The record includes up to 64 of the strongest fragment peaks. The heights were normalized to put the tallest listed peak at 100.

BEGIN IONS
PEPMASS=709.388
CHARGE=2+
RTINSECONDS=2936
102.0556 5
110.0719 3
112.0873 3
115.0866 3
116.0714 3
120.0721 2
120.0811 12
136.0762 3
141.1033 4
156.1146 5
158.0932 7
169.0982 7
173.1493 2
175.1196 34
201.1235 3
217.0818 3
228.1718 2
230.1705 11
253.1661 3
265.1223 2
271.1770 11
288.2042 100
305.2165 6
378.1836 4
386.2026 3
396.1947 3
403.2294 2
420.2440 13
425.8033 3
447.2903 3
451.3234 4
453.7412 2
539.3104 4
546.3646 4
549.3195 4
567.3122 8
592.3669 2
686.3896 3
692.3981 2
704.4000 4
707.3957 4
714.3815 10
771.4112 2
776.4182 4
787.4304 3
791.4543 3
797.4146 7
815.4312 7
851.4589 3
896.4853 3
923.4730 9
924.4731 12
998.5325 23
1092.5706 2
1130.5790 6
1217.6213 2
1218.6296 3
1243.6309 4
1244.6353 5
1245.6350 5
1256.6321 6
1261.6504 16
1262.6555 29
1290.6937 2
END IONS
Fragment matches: {"112.0873": "Imm-R-NH3", "120.0811": "Imm-F", "158.0932": "y1-NH3", "175.1196": "y1", "201.1235": "internal TV", "217.0818": "internal TD", "271.1770": "y2-NH3", "288.2042": "y2", "305.2165": "cleaved tag", "378.1836": "internal FFT-H2O", "386.2026": "y3-NH3", "396.1947": "internal FFT", "403.2294": "y3", "420.2440": "b1", "539.3104": "a2", "567.3122": "b2", "686.3896": "a3", "704.4000": "y6", "714.3815": "b3", "787.4304": "a4", "797.4146": "b4-H2O", "815.4312": "b4", "851.4589": "y7", "896.4853": "b5-H2O", "998.5325": "y8", "1130.5790": "b7"}
ID: [TMTpro]-DFFTVTDLR
Confidence: 99%
Mods: a TMTpro tag on the N-terminus | Formula: C59[13C]7H101N13[15N]2O19 | Calculated mass: 1416.7574 Da | Explained intensity: 60% | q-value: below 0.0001 | Species: Mus musculus | Precursor neutral mass: 1416.761 Da

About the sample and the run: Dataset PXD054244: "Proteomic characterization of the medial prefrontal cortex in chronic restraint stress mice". Sample organism: Mus musculus. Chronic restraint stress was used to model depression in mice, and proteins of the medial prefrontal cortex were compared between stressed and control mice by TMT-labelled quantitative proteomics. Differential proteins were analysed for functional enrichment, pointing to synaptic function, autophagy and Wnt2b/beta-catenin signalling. Sample conditions: material: medial prefrontal cortex. Protease: trypsin. Instrument: Orbitrap Fusion Lumos.